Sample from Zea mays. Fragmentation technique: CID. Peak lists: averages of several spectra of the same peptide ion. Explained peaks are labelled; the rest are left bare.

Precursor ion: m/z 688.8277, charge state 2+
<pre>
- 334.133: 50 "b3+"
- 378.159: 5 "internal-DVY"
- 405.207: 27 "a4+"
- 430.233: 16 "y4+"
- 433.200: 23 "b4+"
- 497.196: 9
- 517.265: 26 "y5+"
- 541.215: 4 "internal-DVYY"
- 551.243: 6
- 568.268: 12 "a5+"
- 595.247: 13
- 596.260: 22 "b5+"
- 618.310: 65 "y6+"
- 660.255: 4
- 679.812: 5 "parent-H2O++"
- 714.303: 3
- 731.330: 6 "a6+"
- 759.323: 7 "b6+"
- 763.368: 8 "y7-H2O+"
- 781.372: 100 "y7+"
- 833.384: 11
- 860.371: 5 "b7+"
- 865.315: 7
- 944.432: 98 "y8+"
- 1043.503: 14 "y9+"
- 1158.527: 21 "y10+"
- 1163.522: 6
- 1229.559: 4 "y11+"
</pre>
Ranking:
  FADVYYTSPTGR, secure
Molecular formula: C63H89N15O20
Matched intensity: 90%
Residues the ladder does not order: P9-R12